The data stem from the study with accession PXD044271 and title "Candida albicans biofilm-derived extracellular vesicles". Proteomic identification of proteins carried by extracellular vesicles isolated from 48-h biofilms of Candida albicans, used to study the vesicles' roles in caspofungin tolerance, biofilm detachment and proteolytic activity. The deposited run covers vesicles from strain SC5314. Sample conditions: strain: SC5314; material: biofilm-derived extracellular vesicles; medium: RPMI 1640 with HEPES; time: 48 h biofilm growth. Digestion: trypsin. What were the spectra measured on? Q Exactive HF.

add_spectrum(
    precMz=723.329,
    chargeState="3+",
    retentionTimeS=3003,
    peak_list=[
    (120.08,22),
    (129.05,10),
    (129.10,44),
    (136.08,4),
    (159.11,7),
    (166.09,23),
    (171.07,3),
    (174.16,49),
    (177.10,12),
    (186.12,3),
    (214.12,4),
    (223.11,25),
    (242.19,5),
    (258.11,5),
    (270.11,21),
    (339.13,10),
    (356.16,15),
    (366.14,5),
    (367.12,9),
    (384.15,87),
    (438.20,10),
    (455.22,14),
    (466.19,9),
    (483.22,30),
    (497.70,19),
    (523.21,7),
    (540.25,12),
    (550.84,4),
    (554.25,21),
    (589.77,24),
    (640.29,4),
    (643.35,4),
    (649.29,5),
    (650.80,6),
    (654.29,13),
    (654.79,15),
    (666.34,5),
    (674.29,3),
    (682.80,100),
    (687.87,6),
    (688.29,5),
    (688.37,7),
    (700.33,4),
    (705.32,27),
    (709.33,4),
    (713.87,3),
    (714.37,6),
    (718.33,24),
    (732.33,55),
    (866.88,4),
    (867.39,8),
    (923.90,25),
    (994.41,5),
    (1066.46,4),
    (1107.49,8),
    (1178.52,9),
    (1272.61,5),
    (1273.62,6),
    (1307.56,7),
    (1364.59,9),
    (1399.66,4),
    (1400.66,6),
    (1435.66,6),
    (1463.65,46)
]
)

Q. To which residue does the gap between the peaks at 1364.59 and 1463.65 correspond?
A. The residue mass of valine (V) is 99.07, which matches the gap of 99.06.

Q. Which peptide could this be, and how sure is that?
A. {"SVEM(+15.99)HHEQLAEGVPGDNVGF": "highly likely"}

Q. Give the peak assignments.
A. Imm-F at 120.08 | a2 at 159.11 | y1 at 166.09 | int. NV-CO at 186.12 | int. NV at 214.12 | y2 at 223.11 | int. EQ at 258.11 | int. PGD at 270.11 | int. PGDN at 384.15 | int. PGDNV at 483.22 | b8++ at 497.70 | b9++ at 554.25 | b10++ at 589.77 | b11++ at 654.29 | b11++ isotope at 654.79 | b12-NH3++ at 674.29 | b12++ at 682.80 | y7-NH3 at 688.29 | y7 at 705.32 | b13++ at 732.33 | b16++ at 866.88 | b16++ isotope at 867.39 | b17++ at 923.90 | b8 at 994.41 | b9 at 1107.49 | b10 at 1178.52 | b11 at 1307.56 | b12 at 1364.59 | b13-CH4SO at 1399.66 | b13-CH4SO isotope at 1400.66 | a13 at 1435.66 | b13 at 1463.65

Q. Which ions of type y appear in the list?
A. y1, y2 and y7.

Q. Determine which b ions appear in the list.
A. b8, b9, b10, b11, b12, b13, b16 and b17.

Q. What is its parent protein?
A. Elongation factor 1-alpha 1 (TEF1, P0CY35), residues 289 to 308.

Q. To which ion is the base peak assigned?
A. m/z 682.80 is b12++: the first 12 residues (SVEMHHEQLAEG), charge 2+.